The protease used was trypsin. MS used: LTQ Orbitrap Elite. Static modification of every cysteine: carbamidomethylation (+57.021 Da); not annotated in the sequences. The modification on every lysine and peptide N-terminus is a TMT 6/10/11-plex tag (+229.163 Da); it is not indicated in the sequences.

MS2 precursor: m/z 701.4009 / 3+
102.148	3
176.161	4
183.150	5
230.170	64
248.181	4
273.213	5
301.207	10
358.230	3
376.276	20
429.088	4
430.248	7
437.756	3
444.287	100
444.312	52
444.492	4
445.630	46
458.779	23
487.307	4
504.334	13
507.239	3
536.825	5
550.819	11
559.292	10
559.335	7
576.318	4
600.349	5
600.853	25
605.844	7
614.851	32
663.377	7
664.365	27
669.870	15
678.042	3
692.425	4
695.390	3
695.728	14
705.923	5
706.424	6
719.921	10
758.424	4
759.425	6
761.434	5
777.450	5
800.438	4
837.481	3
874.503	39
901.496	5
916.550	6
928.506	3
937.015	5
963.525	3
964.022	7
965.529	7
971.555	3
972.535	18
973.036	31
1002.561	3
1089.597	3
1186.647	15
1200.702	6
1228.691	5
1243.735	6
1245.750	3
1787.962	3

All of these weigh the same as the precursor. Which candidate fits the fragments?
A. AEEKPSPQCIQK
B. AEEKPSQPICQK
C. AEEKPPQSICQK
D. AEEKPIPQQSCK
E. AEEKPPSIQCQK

B fits best. Matched ions (b and y): 14 for A, 20 for B, 14 for C, 9 for D and 12 for E.

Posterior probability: 0.99
Fragment ions:
mz,ion
230.170,intact tag
273.213,a1
301.207,b1
376.276,y1
430.248,b2
437.756,y5^2
458.779,b4^2
487.307,y2-17
504.334,y2
550.819,b6^2
559.292,b3
605.844,b7-18^2
614.851,b7^2
663.377,b8^2
664.365,y3
695.728,precursor-17^3
719.921,b9^2
777.450,y4
874.503,y5
901.496,y11^2
916.550,b4
1002.561,y6
1089.597,y7
1186.647,y8
1200.702,a7
1228.691,b7